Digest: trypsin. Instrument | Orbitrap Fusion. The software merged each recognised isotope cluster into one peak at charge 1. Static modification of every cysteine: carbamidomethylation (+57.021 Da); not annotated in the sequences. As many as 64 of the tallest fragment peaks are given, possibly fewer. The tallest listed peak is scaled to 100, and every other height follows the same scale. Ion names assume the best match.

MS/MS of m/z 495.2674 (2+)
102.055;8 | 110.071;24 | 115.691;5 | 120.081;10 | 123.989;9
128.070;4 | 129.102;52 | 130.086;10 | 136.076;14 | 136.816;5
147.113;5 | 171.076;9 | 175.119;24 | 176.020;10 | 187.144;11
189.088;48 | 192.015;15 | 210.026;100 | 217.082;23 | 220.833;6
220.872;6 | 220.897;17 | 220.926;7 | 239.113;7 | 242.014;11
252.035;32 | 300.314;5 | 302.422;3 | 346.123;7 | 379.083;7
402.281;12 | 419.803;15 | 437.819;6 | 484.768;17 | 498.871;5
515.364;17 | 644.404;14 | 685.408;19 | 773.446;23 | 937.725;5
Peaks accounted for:
  102.06 imm(E)
  175.12 y(1)
  189.09 a(2)
  217.08 b(2)
  346.12 b(3)
  402.28 y(3)
  515.36 y(4)
  644.40 y(5)
  773.45 y(6)
Top candidate: SEEEIKVR
Reliability: 99%
Not ruled out: none
Mods: none | Chemical formula: C41H72N12O16 | Mass error: +1.3 ppm | Explained intensity: 28% | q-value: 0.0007 | Measured neutral mass: 988.520 Da